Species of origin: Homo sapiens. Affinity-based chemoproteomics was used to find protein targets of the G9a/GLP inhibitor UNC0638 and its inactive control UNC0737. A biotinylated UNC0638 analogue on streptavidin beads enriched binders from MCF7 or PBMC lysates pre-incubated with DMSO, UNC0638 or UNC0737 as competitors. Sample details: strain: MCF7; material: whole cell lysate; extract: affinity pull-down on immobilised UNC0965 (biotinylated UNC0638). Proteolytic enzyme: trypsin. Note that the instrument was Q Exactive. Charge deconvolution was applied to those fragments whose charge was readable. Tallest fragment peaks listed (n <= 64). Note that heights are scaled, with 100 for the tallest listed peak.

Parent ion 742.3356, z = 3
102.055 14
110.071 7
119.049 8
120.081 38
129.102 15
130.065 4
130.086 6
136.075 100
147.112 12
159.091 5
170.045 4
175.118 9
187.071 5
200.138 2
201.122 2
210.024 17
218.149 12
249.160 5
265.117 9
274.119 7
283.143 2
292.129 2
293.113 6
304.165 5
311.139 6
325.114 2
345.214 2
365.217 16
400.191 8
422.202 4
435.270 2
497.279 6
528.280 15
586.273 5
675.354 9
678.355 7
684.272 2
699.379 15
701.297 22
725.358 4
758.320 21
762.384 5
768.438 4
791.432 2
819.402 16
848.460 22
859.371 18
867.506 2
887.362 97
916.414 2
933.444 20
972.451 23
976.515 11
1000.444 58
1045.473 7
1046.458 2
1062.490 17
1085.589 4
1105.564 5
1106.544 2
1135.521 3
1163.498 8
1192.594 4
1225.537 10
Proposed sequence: RQDWDGELYENGSFYFAK (confidence 0.99)
Modified residues: none | Chemical formula: C102H137N25O32 | Backbone bonds with an ion: 15 of 17 | Taxon: Homo sapiens | Stretches of unproven order: R1-D3
Assignments:
* 102.055 = imm. E
* 120.081 = imm. F
* 129.102 = y1-H2O
* 130.086 = y1-NH3
* 136.075 = imm. Y
* 147.112 = y1
* 159.091 = imm. W
* 187.071 = internal GE
* 200.138 = y2-H2O
* 201.122 = y2-NH3
* 218.149 = y2
* 265.117 = internal YE-CO
* 274.119 = internal GSF-H2O
* 283.143 = internal FY-CO
* 292.129 = internal GSF
* 293.113 = internal YE
* 311.139 = internal FY
* 365.217 = y3
* 400.191 = b3
* 528.280 = y4
* 586.273 = b4
* 675.354 = y5
* 684.272 = b5-NH3
* 701.297 = b5
* 758.320 = b6
* 762.384 = y6
* 819.402 = y7
* 859.371 = a7
* 887.362 = b7
* 916.414 = y8-NH3
* 933.444 = y8
* 972.451 = a8
* 1000.444 = b8
* 1045.473 = y9-NH3
* 1062.490 = y9
* 1163.498 = b9
* 1225.537 = y10